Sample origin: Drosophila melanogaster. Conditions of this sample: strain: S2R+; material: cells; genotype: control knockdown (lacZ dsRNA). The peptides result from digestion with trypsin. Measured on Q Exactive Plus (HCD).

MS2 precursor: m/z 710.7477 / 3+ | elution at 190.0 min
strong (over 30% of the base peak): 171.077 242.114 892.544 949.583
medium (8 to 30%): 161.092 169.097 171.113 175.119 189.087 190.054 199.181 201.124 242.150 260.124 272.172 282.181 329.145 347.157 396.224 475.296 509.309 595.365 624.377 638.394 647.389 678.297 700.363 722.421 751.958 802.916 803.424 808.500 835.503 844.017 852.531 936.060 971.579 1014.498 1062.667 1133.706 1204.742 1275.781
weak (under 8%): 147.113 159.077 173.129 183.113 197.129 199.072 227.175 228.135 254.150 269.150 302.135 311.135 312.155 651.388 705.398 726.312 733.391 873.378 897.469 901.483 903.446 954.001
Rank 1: STASPALNLAAALPPKELIPR
How sure: confident
Mods: none
Chemical formula: C96H164N26O28
Calculated mass: 2129.2208 Da
Cleavages seen: 14 of 20
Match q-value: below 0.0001
Protein: Protein virilizer (vir, Q9W1R5)
Position in protein: 1390-1410
Organism: Drosophila melanogaster
Observed mass: 2129.221 Da
Explained peaks:
949.58  y8
892.54  y17²⁺
242.11  b3-H2O
171.08  b2-H2O
189.09  b2
475.30  y8²⁺
1204.74  y11
1133.71  y10
175.12  y1
1062.67  y9
1275.78  y12
161.09  a2
936.06  y18²⁺
808.50  y15²⁺
751.96  y14²⁺
282.18  int PAL
971.58  y19²⁺
347.16  b4
260.12  b3
169.10  int PA
329.15  b4-H2O
844.02  y16²⁺
396.22  int PALN
835.50  y7-NH3
199.18  int LI-CO
852.53  y7
272.17  y2
509.31  int PALNL
638.39  y12²⁺
624.38  y18³⁺
159.08  int AS
227.18  int LI
228.14  int LN